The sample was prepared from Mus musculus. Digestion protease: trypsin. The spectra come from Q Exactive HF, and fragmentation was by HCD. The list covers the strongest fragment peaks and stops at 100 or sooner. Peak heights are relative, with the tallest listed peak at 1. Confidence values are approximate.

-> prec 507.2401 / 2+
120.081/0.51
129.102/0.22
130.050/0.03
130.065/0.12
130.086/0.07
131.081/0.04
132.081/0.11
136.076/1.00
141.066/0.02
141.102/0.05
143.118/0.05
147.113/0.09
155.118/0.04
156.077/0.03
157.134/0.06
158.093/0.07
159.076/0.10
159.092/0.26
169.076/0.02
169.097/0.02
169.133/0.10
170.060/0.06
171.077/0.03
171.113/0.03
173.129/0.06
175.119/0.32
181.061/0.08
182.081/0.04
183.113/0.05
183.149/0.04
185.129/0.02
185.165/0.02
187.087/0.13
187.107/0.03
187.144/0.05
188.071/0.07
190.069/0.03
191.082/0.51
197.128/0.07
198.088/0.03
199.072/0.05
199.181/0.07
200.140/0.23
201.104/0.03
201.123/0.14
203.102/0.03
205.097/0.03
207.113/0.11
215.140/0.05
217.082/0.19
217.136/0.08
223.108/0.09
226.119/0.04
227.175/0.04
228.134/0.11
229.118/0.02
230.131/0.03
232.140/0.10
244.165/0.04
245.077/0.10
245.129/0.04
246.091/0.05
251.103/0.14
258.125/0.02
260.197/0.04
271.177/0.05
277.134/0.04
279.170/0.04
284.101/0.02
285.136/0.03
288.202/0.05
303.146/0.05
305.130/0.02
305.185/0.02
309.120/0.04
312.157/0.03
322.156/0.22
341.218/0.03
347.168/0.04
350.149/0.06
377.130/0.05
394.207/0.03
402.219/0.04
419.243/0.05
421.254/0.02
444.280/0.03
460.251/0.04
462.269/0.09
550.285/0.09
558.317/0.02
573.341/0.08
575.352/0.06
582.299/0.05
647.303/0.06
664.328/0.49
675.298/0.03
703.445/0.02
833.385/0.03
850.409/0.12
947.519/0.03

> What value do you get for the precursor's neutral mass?
That works out to 1012.466 Da: (m/z − 1.00728) × 2.

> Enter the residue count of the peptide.
7 amino acid residues.

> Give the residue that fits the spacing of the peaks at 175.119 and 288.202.
Gap: 113.083 | Match: leucine or isoleucine (L/I) | Residue mass: 113.084

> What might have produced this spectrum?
{"YWNMMLR": "99%"}

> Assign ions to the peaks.
Y immonium (136.076), y1-NH3 (158.093), W immonium (159.092), y1 (175.119), y2-NH3 (271.177), y2 (288.202), a2 (322.156), b2 (350.149), int(NMM) (377.130), y3-NH3 (402.219), y3 (419.243), y4 (550.285), y5-NH3 (647.303), y5 (664.328), y6-NH3 (833.385), y6 (850.409)

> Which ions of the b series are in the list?
b2.

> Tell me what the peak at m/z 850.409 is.
The signal at m/z 850.409 corresponds to y6, namely the last 6 residues (WNMMLR), charge 1+.